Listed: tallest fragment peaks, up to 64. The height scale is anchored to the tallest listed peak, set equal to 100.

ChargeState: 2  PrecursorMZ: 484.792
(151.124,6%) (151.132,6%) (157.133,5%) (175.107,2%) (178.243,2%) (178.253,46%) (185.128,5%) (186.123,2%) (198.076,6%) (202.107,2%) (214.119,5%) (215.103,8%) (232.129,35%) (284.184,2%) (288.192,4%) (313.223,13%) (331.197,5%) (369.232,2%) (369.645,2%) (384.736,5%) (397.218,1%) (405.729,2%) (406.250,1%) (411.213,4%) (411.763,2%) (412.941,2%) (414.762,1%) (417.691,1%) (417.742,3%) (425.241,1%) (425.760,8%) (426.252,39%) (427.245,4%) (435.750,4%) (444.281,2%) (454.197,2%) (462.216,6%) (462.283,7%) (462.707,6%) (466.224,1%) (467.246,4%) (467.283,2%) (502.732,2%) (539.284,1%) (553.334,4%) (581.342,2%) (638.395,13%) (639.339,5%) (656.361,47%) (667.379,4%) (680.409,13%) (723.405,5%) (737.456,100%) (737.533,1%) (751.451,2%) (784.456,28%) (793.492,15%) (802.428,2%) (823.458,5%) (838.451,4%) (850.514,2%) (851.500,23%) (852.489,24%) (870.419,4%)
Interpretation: ALKPDLVNV
Confidence: very high
Modifications: none
Protein: DNA polymerase alpha catalytic subunit (POLA1, P09884)
Neutral mass: 967.569 Da
Stretches of unproven order: A1-L2, P4-D5
Peak assignments: 232.129 = y2, 331.197 = y3, 444.281 = y4, 656.361 = y6, 784.456 = y7, 185.128 = b2, 313.223 = b3, 737.456 = b7, 369.232 = b7^2+, 851.500 = b8, 426.252 = b8^2+, 214.119 = y2-H2O, 215.103 = y2-NH3, 639.339 = y6-NH3, 417.742 = b8-NH3^2+, 157.133 = a2, 425.241 = int. PDLV, 539.284 = int. PDLVN

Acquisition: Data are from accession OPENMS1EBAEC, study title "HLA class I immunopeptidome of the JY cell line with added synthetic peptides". Derived from Homo sapiens. Sample details: strain: JY cell line. These peptides were analyzed without prior protease digestion. The technique used to fragment the peptides was CID.